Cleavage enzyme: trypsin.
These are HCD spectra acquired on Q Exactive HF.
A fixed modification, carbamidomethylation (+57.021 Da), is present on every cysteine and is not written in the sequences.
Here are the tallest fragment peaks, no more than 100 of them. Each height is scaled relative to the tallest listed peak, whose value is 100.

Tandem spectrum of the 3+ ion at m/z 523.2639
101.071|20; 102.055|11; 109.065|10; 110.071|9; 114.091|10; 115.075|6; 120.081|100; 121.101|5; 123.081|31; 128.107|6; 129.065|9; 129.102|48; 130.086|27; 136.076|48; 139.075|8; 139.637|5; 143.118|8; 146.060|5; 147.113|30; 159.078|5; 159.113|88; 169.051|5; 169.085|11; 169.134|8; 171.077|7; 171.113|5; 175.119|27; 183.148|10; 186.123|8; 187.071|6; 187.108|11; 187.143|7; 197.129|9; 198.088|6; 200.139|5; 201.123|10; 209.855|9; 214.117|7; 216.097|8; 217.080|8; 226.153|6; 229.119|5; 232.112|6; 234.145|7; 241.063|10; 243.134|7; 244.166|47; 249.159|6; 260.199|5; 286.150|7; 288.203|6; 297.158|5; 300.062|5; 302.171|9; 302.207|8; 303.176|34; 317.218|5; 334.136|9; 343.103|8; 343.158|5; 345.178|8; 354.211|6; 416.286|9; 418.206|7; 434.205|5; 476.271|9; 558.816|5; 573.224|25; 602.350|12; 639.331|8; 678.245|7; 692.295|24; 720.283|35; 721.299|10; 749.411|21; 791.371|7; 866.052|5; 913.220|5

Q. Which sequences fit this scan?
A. ERDDGFVFGEVGLK (0.99)

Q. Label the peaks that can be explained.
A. 147.113 y1, 260.199 y2, 317.218 y3, 159.113 y3^2+, 416.286 y4, 602.350 y6, 749.411 y7, 286.150 b2, 573.224 b5, 129.102 y1-H2O, 130.086 y1-NH3, 102.055 a1, 343.158 GEVG internal, 120.081 Imm-F

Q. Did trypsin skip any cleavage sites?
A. Yes, 1; the enzyme did not cut after R2.

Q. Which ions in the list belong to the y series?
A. y1, y2, y3, y4, y6 and y7.